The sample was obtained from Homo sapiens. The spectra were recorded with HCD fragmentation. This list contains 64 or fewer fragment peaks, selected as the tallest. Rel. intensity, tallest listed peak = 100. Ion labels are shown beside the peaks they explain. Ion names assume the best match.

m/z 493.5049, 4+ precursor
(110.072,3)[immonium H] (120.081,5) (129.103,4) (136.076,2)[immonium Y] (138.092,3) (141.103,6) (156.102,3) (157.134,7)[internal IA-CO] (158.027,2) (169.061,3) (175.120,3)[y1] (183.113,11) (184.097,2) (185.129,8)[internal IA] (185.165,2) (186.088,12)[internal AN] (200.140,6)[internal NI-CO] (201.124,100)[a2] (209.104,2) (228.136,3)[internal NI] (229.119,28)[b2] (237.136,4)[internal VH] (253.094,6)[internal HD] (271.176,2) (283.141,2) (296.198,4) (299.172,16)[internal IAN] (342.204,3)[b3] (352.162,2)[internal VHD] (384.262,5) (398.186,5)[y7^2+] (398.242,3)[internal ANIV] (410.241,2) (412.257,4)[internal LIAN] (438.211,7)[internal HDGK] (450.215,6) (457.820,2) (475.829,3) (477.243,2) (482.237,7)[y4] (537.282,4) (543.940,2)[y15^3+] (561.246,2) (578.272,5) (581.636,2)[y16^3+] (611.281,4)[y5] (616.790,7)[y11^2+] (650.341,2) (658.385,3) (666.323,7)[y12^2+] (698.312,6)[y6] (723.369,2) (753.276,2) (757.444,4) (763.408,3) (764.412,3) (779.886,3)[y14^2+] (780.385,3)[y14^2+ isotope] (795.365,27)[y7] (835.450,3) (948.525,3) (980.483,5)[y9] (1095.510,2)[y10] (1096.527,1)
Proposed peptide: DLIANIVHDGKPSEGSYR
ID confidence: confident
PTMs: none
Calculated monoisotopic mass: 1969.9858 Da
Protein match: Ubiquitin carboxyl-terminal hydrolase 39 (USP39, Q53GS9)
Neutral mass: 1969.990 Da